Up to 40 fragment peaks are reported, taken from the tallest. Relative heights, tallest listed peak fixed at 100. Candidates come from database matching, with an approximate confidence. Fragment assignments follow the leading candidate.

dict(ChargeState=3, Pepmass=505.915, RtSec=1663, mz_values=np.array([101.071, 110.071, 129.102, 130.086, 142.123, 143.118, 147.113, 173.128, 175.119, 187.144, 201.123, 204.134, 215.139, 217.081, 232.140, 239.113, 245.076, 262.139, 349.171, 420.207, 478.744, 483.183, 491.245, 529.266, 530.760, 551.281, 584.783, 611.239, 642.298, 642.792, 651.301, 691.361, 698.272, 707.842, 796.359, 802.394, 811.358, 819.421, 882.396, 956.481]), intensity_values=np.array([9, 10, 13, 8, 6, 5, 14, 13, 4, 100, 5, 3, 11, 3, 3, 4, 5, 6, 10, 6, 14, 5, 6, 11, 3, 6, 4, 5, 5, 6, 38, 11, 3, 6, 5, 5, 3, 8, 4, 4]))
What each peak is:
147.11	y1+ +K
262.14	y2+ +D
349.17	y3+ +S
420.21	y4+ +A
491.25	y5+ +A
691.36	y7+ +SL
819.42	y8+ +Q
956.48	y9+ +H
478.74	y9++
529.27	y10++ +T
651.30	y12++ +DE
707.84	y13++ +I
215.14	b2+ +TI
129.10	y1-H2O+
130.09	y1-NH3+
802.39	y8-NH3+
584.78	y11-H2O++
642.30	y12-H2O++
642.79	y12-NH3++
187.14	a2+
173.13	SL-CO internal
201.12	SL internal
217.08	DE-CO internal
239.11	TH internal
245.08	DE internal
483.18	DETH internal
101.07	Imm-Q
110.07	Imm-H
Likeliest peptide: TIDETHQSLAASDK
Posterior probability: 99%
Modified residues: none
Chemical formula: C62H102N18O26
Calculated mass: 1514.7213 Da
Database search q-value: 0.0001
Organism: Marchantia polymorpha

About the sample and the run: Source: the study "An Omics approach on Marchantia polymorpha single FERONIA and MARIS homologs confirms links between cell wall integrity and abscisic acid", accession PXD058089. The sample was prepared from Marchantia polymorpha. Sample conditions: run type: fraction series; material: thallus with rhizoids; pooled conditions: Tak-1, Tak-2, Mpfer-1, Mpmri-1; extract: strong cation exchange fractionation; fraction: SCX fraction 6. Digestion was done with trypsin. Precursors were fragmented using HCD; instrument: Q Exactive Plus.